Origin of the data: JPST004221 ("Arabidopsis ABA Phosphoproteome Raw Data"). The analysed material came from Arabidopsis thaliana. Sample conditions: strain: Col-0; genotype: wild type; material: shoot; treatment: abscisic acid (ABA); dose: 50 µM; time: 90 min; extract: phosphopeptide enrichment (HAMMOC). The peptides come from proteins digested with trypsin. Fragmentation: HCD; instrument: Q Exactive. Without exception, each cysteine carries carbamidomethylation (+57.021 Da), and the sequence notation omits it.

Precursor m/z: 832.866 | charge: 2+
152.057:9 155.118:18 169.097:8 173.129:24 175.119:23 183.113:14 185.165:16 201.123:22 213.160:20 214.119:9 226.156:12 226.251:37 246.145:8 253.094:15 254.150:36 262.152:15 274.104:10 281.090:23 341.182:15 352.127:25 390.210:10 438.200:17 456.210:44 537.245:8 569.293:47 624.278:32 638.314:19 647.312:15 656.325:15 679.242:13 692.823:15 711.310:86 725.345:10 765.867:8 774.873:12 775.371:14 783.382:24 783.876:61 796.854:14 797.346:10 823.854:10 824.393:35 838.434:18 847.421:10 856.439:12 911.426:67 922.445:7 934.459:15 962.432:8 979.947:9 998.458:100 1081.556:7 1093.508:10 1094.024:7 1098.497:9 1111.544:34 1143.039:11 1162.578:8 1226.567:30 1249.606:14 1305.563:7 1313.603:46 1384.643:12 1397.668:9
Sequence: S(ph)IASDLSSLSSM(ox)QSR
Probability: 0.99
Formula: C62H110N19O30PS
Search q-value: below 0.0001
Labelled peaks: 173.129 int. LS-CO, 175.119 y1, 183.113 b2-H3PO4, 201.123 int. LS, 253.094 a2, 254.150 b3-H3PO4, 262.152 y2, 274.104 int. ASD, 281.090 b2, 341.182 b4-H3PO4, 352.127 b3, 390.210 y3, 537.245 y4, 569.293 b6-H3PO4, 624.278 y5, 647.312 y6-CH4SO, 656.325 b7-H3PO4, 692.823 y13^2, 711.310 y6, 783.876 p-H3PO4^2, 823.854 p-H2O^2, 824.393 y7, 856.439 b9-H3PO4, 911.426 y8, 934.459 y9-CH4SO, 998.458 y9, 1111.544 y10, 1162.578 y11-CH4SO, 1226.567 y11, 1249.606 y12-CH4SO, 1313.603 y12, 1384.643 y13